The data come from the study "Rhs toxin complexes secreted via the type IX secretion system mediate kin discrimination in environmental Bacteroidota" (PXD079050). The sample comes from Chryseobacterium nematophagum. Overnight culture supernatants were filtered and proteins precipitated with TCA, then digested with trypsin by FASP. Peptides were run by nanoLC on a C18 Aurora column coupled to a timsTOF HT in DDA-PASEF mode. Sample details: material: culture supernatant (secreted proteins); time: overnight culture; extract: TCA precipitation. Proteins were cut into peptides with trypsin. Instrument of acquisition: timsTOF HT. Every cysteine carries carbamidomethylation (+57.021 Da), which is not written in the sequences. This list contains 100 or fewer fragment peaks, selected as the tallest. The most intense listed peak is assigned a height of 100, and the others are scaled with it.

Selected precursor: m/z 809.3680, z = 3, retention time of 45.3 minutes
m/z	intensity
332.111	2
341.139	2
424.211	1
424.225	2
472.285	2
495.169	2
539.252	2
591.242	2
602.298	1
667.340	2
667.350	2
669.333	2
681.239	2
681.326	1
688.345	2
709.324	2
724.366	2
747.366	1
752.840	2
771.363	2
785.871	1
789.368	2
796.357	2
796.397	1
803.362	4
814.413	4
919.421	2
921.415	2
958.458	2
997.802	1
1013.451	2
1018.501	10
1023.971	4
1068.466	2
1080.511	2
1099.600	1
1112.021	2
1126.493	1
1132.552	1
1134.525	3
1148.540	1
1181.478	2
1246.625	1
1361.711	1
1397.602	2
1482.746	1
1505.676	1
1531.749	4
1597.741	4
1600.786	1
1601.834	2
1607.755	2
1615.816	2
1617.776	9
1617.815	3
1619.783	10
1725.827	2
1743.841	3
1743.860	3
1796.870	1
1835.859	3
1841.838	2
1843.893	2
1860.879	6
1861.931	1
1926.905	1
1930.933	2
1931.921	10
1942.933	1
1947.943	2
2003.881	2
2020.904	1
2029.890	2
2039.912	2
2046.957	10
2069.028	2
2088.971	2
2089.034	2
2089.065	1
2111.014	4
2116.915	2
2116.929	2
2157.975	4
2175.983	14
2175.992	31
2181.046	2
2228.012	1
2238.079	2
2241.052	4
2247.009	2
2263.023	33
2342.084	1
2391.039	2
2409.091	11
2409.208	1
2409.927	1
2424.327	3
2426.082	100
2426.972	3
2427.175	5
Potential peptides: {"YSEDADVDRELN(deam)GFFKDNYK": "80%", "YSEDADVDR(cit)ELNGFFKDNYK": "5%"}
Protein: Hemin receptor (D1632_13560, A0A3M7LAW2)
Ions assigned (first sequence): 424.225 y3; 539.252 y4; 667.340 y5; 814.413 y6; 1018.501 y8; 1246.625 y10; 1531.749 y12; 1860.879 y15; 1931.921 y16; 2046.957 y17; 1023.971 y17++; 2175.983 y18; 2263.023 y19; 495.169 b4; 681.239 b6; 2116.915 b18; 796.397 y6-H2O; 2029.890 y17-NH3; 2157.975 y18-H2O; 803.362 parent-H2O+++; 2426.082 parent; 332.111 int(SED)